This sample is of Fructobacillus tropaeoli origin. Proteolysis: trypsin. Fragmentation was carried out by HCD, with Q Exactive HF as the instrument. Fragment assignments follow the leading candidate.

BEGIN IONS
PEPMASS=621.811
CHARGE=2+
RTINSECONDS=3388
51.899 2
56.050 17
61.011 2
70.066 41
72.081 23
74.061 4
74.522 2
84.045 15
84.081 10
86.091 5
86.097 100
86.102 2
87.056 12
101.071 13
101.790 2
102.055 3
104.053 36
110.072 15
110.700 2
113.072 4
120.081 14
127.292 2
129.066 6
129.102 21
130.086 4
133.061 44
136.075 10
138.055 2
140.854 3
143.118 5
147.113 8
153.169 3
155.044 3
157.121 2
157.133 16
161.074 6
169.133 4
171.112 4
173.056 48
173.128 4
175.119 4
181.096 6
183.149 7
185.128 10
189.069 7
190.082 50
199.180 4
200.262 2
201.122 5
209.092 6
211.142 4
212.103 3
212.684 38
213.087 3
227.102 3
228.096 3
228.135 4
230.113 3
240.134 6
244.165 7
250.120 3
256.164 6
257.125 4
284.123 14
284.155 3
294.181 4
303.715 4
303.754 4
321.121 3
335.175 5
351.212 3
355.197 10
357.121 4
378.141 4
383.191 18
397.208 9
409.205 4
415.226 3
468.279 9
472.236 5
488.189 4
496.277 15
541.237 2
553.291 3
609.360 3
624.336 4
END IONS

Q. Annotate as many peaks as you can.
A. immonium P (70.07); immonium V (72.08); immonium Q-NH3 (84.05); immonium L/I (86.10); immonium N (87.06); immonium Q (101.07); immonium M (104.05); internal-GA (129.07); y1 (133.06); internal-AV-CO (143.12); internal-GM-CO (161.07); internal-AV (171.11); y2-NH3 (173.06); a2 (183.15); internal-GM (189.07); y2 (190.08); b2 (211.14); internal-PD (213.09); internal-GAQ (257.13); internal-PDA (284.12); y3 (321.12); y4 (378.14); internal-PDAV (383.19); b4 (397.21); a5 (468.28); b5 (496.28); b6 (609.36)

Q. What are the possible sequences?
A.
1. IPDAVLGAQGMGN: 0.99